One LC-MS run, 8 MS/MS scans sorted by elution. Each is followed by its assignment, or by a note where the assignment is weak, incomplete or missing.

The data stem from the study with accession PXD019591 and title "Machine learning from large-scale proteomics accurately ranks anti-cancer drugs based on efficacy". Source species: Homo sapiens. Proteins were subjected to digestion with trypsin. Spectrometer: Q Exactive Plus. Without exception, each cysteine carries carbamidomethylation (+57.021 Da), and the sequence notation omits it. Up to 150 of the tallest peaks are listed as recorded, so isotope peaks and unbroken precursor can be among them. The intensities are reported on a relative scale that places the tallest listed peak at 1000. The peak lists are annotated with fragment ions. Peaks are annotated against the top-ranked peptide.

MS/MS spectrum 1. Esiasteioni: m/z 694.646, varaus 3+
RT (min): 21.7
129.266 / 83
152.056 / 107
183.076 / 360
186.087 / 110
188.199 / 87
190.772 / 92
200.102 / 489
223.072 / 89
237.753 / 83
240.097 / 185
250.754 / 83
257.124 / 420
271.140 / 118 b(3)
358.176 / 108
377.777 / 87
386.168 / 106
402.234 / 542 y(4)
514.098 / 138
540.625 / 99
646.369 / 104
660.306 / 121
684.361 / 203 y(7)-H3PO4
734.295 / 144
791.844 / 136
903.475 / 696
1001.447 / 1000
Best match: AAQQAASSSGQGQQAQT(ph)PTGK (60%)
Precursor neutral mass: 2080.916 Da

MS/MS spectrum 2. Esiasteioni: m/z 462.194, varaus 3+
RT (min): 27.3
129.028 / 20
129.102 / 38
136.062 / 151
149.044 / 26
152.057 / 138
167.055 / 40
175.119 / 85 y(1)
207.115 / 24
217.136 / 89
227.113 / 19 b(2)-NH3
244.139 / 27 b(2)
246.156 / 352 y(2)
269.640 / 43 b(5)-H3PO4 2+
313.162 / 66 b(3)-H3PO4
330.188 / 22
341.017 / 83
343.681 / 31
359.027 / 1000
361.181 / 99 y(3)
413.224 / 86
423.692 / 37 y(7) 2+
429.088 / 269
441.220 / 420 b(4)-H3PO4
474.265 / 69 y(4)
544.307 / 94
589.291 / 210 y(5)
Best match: SRS(ph)QPCDLDAR (98%)
Precursor neutral mass: 1383.560 Da

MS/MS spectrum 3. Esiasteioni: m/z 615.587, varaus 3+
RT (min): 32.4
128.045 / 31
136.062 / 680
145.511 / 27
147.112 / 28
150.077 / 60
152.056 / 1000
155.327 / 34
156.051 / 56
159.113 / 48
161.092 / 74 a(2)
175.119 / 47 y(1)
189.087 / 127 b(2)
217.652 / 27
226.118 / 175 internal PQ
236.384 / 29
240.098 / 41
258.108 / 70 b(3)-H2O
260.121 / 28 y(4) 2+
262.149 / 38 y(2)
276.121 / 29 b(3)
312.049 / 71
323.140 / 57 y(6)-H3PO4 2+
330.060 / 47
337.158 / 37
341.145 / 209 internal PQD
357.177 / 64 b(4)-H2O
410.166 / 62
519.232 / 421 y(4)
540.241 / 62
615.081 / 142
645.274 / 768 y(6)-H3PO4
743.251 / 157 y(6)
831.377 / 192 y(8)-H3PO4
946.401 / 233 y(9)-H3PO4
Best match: TSSVSNPQDSVGS(ph)PCSR (99%)
Precursor neutral mass: 1843.739 Da

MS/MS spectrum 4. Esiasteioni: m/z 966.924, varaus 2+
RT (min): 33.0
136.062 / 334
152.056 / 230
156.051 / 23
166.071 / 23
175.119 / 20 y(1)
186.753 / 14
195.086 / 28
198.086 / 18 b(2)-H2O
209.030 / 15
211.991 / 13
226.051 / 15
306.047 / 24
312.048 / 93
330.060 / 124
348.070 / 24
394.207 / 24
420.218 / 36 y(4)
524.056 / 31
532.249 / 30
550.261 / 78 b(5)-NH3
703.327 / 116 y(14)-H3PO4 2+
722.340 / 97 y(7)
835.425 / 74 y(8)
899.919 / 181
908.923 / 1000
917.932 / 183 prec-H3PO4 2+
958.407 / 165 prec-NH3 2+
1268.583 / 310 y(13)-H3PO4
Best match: QSLTHGSS(ph)GYINSTGSTR (50%); or QSLTHGS(ph)SGYINSTGSTR (40%)
Precursor neutral mass: 1931.833 Da

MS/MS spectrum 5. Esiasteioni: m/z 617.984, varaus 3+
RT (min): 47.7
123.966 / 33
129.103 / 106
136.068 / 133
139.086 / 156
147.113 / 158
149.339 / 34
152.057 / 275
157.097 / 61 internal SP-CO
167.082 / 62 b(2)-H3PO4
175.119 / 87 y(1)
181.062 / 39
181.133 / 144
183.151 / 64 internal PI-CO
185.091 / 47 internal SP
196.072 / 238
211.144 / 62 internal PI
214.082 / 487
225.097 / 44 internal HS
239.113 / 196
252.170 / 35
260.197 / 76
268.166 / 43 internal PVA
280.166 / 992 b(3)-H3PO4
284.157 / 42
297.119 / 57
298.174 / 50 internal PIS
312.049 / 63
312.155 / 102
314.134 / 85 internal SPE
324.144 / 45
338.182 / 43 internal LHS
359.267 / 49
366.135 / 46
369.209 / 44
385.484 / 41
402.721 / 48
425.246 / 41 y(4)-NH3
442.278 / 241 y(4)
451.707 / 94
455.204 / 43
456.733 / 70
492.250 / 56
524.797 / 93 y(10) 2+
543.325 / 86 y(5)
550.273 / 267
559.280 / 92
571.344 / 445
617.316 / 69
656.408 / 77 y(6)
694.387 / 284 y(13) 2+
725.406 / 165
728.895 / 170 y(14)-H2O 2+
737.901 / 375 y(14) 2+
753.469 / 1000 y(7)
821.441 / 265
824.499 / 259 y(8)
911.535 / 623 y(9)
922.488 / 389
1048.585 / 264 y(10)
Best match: S(ph)PISPELHSAPLTPVAR (55%); or SPIS(ph)PELHSAPLTPVAR (45%)
Precursor neutral mass: 1850.930 Da

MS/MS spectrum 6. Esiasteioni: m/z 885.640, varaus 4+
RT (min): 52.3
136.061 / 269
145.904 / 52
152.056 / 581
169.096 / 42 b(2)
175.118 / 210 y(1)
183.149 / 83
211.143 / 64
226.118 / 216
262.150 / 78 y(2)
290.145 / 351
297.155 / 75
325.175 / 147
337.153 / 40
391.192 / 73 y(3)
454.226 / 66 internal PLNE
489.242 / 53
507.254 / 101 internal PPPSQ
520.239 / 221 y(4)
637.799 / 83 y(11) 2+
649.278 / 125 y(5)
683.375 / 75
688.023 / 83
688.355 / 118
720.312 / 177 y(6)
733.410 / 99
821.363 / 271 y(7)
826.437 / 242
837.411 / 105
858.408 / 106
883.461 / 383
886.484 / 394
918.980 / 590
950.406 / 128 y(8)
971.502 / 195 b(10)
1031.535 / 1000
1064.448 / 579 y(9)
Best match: APVSSTESVIQSNT(ph)PT(ph)PPPSQPLNETAEEESR (30%); or APVSSTESVIQSNTPT(ph)PPPS(ph)QPLNETAEEESR (15%); or APVSSTESVIQSNT(ph)PTPPPS(ph)QPLNETAEEESR (15%); or APVSSTESVIQS(ph)NTPT(ph)PPPSQPLNETAEEESR (10%)
Precursor neutral mass: 3538.531 Da

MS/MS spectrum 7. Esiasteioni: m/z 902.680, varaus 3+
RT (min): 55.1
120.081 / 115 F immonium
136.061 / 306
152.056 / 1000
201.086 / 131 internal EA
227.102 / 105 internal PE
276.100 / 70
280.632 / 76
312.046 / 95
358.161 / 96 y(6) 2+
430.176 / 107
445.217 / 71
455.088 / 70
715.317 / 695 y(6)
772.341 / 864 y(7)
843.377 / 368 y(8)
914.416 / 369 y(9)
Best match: FSFCCS(ph)PEPEAEAEAAAGPGPCER (45%); or FS(ph)FCCSPEPEAEAEAAAGPGPCER (15%)
Precursor neutral mass: 2705.018 Da

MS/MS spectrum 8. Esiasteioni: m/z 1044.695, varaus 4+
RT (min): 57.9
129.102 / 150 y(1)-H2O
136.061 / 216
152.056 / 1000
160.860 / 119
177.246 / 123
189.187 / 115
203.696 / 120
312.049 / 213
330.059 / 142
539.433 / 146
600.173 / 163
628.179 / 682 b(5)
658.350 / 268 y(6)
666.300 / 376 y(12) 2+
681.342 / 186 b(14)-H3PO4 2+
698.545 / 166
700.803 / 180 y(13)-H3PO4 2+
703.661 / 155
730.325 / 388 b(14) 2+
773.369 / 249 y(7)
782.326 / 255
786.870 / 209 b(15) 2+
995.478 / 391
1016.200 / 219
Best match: (pyro)-QS(ph)PDHPTVGAGVLHITENGPTEVDYS(ph)PSDMQDSSLSHK (45%); or (pyro)-QS(ph)PDHPTVGAGVLHITENGPT(ph)EVDYSPSDMQDSSLSHK (5%)
Precursor neutral mass: 4174.751 Da